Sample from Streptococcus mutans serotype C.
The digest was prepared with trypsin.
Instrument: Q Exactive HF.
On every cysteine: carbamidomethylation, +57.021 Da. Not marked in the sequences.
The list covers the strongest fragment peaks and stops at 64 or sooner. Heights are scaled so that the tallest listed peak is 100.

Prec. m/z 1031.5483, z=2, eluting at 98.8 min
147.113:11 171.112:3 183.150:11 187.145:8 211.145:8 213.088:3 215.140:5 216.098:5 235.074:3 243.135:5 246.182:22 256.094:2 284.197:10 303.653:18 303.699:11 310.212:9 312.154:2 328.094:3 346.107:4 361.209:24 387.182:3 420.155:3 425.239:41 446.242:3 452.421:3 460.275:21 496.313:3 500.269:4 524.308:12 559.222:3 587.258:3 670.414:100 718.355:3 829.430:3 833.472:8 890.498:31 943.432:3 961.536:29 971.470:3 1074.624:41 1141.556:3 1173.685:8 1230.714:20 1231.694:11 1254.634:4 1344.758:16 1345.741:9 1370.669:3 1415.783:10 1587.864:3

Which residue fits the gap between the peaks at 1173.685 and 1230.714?
With a residue mass of 57.021, glycine (G) matches the gap of 57.029.

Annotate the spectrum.
147.113 y1 +K | 246.182 y2 +V | 361.209 y3 +D | 460.275 y4 +V | 670.414 y6 +PI | 833.472 y7 +Y | 890.498 y8 +G | 961.536 y9 +A | 1074.624 y10 +L | 1173.685 y11 +V | 1230.714 y12 +G | 1344.758 y13 +N | 1415.783 y14 +A | 171.112 b2 +GL | 284.197 b3 +I | 500.269 b5 +ES | 718.355 b7 +M(ox)A | 183.150 internal PI-28 | 211.145 internal PI | 215.140 internal IE-28 | 235.074 internal SM(ox) | 243.135 internal IE | 310.212 internal PIV | 420.155 internal SM(ox)AN | 425.239 internal PIVD | 524.308 internal PIVDV

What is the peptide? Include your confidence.
* GLIESM(ox)ANGVLAGYPIVDVK	99%

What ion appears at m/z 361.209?
Peak at m/z 361.209, assigned y3: the last 3 residues (DVK), charge 1+.

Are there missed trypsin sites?
None.